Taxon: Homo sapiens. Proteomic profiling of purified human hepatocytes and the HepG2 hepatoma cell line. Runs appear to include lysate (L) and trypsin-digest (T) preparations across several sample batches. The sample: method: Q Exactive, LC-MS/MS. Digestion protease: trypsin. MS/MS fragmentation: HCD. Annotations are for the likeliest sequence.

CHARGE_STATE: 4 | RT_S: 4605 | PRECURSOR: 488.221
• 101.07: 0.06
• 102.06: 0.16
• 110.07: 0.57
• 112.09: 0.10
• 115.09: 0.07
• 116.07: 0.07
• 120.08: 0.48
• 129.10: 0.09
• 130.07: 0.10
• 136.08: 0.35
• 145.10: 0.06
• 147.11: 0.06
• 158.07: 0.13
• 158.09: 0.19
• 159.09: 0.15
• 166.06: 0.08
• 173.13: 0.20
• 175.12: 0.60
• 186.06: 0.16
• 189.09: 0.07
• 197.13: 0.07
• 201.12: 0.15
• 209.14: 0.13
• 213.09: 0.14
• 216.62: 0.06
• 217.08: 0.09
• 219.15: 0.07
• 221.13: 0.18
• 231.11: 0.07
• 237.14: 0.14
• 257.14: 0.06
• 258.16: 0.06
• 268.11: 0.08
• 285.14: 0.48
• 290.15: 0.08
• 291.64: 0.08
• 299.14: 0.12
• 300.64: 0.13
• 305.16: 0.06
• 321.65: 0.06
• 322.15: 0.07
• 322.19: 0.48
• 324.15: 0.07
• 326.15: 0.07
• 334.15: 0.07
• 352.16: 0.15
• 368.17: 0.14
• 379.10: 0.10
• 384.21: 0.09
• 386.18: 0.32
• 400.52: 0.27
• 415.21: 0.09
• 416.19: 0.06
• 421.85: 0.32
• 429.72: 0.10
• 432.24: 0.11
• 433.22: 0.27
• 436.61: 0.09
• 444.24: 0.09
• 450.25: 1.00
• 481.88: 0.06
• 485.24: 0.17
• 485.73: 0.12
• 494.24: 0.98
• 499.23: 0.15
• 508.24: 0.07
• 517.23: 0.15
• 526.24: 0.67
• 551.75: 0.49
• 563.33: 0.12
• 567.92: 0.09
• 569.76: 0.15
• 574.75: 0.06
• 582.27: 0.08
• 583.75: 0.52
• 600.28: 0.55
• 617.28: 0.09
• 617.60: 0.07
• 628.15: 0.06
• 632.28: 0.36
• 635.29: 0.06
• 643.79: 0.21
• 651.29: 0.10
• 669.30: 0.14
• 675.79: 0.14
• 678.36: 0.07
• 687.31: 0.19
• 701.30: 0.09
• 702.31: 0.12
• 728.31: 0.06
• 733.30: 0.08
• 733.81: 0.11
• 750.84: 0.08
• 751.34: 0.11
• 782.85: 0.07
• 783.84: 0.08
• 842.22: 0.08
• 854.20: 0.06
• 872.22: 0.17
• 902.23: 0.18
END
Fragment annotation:
  494.24 y7-CH4SO++
  526.24 y7++
  175.12 y1+
  110.07 imm H
  600.28 b5+
  583.75 y8++
  551.75 y8-CH4SO++
  120.08 imm F
  632.28 y9++
  421.85 y9+++
  386.18 b3+
  643.79 y10-CH4SO++
  158.09 y1-NH3+
  687.31 b6+
  221.13 a2+
  102.06 imm E
  352.16 int. HVD
  159.09 imm W
  517.23 y7-H2O++
  499.23 int. FHVD
  368.17 b3-H2O+
  675.79 y10++
  669.30 b6-H2O+
  300.64 b5++
  112.09 imm R-NH3
  444.24 y3-CH4SO+
  384.21 int. FHV
  567.92 y13+++
  291.64 b5-H2O++
  582.27 b5-H2O+
  733.30 y11++
  508.24 y3+
  322.15 y2+
  231.11 b2-H2O+
  574.75 y8-H2O++
  258.16 y2-CH4SO+
Shortlist:
* TFHVDSPDEREEWM[+15.9949]R	very high, 99%
Elemental formula: C83H120N24O29S; Theoretical neutral mass: 1948.8374 Da; Explained intensity: 51%; Protein's organism: Homo sapiens; Precursor neutral mass: 1948.855 Da